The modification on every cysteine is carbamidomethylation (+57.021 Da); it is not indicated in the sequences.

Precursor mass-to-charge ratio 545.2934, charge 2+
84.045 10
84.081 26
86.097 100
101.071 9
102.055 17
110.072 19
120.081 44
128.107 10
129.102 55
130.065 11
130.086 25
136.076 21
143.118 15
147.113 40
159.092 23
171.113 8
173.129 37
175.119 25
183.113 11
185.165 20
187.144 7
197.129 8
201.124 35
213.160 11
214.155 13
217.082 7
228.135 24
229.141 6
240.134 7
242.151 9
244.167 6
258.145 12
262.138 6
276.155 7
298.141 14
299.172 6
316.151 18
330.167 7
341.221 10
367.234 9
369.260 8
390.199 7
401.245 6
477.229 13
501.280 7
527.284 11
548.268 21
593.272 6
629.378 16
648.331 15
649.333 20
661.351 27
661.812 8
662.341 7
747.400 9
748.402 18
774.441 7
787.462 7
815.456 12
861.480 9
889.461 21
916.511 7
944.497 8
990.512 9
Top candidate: VTDILASGADK
Match probability: 0.99
Formula: C46H80N12O18 | Theoretical neutral mass: 1088.5714 Da | Share of listed intensity explained: 47% | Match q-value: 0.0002 | Residues the ladder does not order: G8-A9
Assignments:
84.045 10 ?
84.081 26 immonium K-NH3
86.097 100 immonium L/I
101.071 9 ?
102.055 17 ?
110.072 19 ?
120.081 44 ?
128.107 10 ?
129.102 55 y1-H2O
130.065 11 ?
130.086 25 y1-NH3
136.076 21 ?
143.118 15 ?
147.113 40 y1
159.092 23 ?
171.113 8 ?
173.129 37 a2
175.119 25 ?
183.113 11 b2-H2O
185.165 20 ?
187.144 7 ?
197.129 8 ?
201.124 35 b2
213.160 11 ?
214.155 13 ?
217.082 7 ?
228.135 24 ?
229.141 6 ?
240.134 7 ?
242.151 9 ?
244.167 6 ?
258.145 12 ?
262.138 6 y2
276.155 7 ?
298.141 14 b3-H2O
299.172 6 ?
316.151 18 b3
330.167 7 int. TDI
341.221 10 ?
367.234 9 ?
369.260 8 ?
390.199 7 y4
401.245 6 ?
477.229 13 y5
501.280 7 ?
527.284 11 ?
548.268 21 y6
593.272 6 ?
629.378 16 ?
648.331 15 ?
649.333 20 ?
661.351 27 y7
661.812 8 ?
662.341 7 ?
747.400 9 ?
748.402 18 ?
774.441 7 y8
787.462 7 ?
815.456 12 ?
861.480 9 ?
889.461 21 y9
916.511 7 ?
944.497 8 ?
990.512 9 y10
Probable second peptide in the scan: AGVIVVGETSR (2+), giving y1 175.119, b3 228.135, b4 341.221, y6 648.331, y7 747.400

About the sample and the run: Digestion protease: trypsin. MS/MS on Q Exactive HF-X, fragmentation by HCD.